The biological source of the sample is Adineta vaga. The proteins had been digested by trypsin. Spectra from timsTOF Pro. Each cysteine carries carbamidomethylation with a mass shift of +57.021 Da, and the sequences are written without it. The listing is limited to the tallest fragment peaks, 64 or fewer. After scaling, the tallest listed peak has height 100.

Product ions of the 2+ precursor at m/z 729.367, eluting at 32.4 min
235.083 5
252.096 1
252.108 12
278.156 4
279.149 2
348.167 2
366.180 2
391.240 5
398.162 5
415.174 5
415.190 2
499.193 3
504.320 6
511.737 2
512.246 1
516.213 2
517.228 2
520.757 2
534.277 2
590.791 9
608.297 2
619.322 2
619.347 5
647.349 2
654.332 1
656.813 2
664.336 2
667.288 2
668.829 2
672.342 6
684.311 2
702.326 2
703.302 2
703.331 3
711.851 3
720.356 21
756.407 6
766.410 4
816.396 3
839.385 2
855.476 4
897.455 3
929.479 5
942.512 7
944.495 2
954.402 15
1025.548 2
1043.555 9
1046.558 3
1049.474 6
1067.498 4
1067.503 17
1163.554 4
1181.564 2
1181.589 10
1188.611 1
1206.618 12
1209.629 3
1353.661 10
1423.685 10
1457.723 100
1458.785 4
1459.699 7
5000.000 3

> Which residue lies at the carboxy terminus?
That is lysine (K).

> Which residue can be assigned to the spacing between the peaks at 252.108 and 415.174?
The spacing comes out at 163.066. That corresponds to tyrosine (Y), residue mass 163.063.

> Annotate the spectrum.
* 278.156 = y2
* 391.240 = y3
* 504.320 = y4
* 619.347 = y5
* 756.407 = y6
* 855.476 = y7
* 942.512 = y8
* 1043.555 = y9
* 1206.618 = y10
* 672.342 = y11²⁺
* 252.108 = b2
* 415.174 = b3
* 516.213 = b4
* 702.326 = b6
* 839.385 = b7
* 954.402 = b8
* 1067.498 = b9
* 590.791 = b10²⁺
* 1025.548 = y9-H2O
* 1188.611 = y10-H2O
* 235.083 = b2-NH3
* 499.193 = b4-NH3
* 684.311 = b6-H2O
* 1049.474 = b9-H2O
* 1163.554 = b10-NH3
* 720.356 = precursor-H2O²⁺
* 1457.723 = precursor
* 366.180 = int(HDL)

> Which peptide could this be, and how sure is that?
NHYTSVHDLLMK - 90% / NHYTSVHDILMK - 10%

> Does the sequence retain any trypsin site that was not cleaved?
No missed sites.

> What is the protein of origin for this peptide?
Proteasome activator complex subunit 3 (XAT740_LOCUS33840, A0A815KFV7, Adineta ricciae), residues 212 to 223; number of other genes with the same peptide: 10.